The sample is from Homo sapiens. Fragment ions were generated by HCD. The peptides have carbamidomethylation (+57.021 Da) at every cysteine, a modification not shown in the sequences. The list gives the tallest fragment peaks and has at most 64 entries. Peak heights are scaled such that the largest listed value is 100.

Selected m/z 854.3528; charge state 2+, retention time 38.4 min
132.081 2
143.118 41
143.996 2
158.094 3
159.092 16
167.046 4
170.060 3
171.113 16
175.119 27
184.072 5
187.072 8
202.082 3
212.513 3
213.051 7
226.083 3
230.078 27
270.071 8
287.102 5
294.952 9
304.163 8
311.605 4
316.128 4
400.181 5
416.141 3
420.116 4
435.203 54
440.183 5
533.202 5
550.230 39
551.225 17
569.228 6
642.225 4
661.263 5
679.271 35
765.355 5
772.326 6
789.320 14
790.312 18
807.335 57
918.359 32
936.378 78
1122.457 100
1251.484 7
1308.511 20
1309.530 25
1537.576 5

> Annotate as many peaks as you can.
175.119  y1 +R
304.163  y2 +E
435.203  y3 +M
550.230  y4 +D
679.271  y5 +E
807.335  y6 +Q
936.378  y7 +E
1122.457  y8 +W
1251.484  y9 +E
1308.511  y10 +G
1537.576  y12 +ND
171.113  b2 +GL
400.181  b4 +ND
772.326  b7 +GEW
158.094  y1-NH3
533.202  y4-NH3
661.263  y5-H2O
789.320  y6-H2O
790.312  y6-NH3
918.359  y7-H2O
440.183  b5-NH3
569.228  b6-NH3
143.118  a2
187.072  int GE
202.082  int ND-CO
230.078  int ND
287.102  int NDG
316.128  int EW
416.141  int NDGE
159.092  immonium W

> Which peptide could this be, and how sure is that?
GLNDGEWEQEDMER
Confidence: near certain
Not ruled out: none

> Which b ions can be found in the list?
b2, b4 and b7.

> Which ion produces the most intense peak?
Assignment for m/z 1122.457: y8, i.e. the last 8 residues (WEQEDMER), charge 1+.

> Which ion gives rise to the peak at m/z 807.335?
The identity of the m/z 807.335 peak is y6: the last 6 residues (QEDMER), charge 1+.